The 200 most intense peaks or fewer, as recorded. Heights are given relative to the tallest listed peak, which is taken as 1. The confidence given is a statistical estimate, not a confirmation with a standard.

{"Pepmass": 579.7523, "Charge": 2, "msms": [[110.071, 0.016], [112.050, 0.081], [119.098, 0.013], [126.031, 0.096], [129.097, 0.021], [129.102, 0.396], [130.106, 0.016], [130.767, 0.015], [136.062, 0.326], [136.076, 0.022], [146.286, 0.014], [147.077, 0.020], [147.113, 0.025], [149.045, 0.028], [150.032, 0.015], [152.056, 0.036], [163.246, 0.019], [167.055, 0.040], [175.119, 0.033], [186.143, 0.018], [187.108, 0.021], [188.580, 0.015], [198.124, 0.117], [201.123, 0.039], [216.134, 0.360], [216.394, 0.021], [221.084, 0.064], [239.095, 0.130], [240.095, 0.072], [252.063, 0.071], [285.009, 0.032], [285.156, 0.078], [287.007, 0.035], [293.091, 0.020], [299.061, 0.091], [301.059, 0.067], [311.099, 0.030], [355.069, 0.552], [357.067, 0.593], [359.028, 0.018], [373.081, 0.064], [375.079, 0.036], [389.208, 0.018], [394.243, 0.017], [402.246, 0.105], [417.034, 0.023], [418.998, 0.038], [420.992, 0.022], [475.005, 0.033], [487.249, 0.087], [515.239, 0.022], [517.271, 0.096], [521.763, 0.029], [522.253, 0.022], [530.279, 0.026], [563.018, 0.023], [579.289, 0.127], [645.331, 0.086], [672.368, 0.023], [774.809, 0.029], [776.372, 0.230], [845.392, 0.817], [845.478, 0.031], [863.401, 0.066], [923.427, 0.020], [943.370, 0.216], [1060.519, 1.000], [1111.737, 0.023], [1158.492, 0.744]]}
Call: SKS(+79.97)MQDLNR (99%)
Elemental formula: C42H76N15O19PS
Error: +0.0 ppm
Intensity explained: 38%
Bonds covered: 6 of 8
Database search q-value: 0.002
From protein: Uncharacterized protein (A0A913XRK5)
Location: 468-476
Organism: Exaiptasia diaphana
Order taken from the database: S1-K2, L7-N8
Peaks accounted for: {"175.12": "y1+", "402.25": "y3+", "517.27": "y4+", "645.33": "y5+", "776.37": "y6+", "943.37": "y7+", "216.13": "b2+", "845.39": "y7-H3PO4+", "487.25": "y8-H3PO4++", "198.12": "b2-H2O+", "285.16": "b3-H3PO4+", "1158.49": "parent+"}

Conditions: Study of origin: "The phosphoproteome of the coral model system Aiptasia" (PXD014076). Source species: Exaiptasia diaphana. Conditions of this sample: material: whole anemones; extract: TiO2 phosphopeptide enrichment after high pH fractionation. Proteolysis: trypsin. Charge deconvolution was applied to those fragments whose charge was readable.